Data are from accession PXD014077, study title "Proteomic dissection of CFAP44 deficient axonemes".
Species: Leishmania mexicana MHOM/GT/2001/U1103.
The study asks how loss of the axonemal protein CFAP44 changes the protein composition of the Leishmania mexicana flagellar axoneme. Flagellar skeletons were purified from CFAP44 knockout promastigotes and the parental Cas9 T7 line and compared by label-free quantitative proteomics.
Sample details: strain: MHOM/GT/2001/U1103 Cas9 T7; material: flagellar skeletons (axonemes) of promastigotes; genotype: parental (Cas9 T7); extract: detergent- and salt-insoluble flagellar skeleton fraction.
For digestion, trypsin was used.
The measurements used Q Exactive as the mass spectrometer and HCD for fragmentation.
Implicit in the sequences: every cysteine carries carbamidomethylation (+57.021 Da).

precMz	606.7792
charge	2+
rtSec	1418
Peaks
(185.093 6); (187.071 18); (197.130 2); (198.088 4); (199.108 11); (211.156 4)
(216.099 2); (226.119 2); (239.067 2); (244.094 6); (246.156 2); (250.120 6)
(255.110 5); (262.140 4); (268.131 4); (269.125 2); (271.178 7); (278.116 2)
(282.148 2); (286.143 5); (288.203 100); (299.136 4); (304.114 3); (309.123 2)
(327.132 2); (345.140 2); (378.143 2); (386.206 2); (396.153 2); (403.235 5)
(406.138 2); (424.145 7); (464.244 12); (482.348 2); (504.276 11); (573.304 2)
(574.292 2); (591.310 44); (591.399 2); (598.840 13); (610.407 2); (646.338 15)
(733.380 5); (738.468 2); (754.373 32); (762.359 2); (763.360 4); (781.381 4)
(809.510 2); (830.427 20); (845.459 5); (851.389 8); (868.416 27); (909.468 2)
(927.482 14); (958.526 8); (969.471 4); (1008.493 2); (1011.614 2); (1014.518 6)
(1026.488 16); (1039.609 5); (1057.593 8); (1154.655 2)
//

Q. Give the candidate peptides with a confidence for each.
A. GEGTNYSTDIR [99%]

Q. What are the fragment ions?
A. {"187.071": "b2", "216.099": "a3", "244.094": "b3", "250.120": "internal NY-CO", "271.178": "y2-NH3", "278.116": "internal NY", "288.203": "y2", "304.114": "internal STD", "327.132": "b4-H2O", "345.140": "b4", "386.206": "y3-NH3", "504.276": "y4", "573.304": "y5-H2O", "591.310": "y5", "754.373": "y6", "851.389": "y7-NH3", "868.416": "y7", "969.471": "y8", "1026.488": "y9"}
Probable second peptide in the scan: TPSPPSPSTVDK, 2+, precursor 606.81. Ions: b2 199.108, y2 262.140, y6 646.338, y8 830.427, y9 927.482, y10 1014.518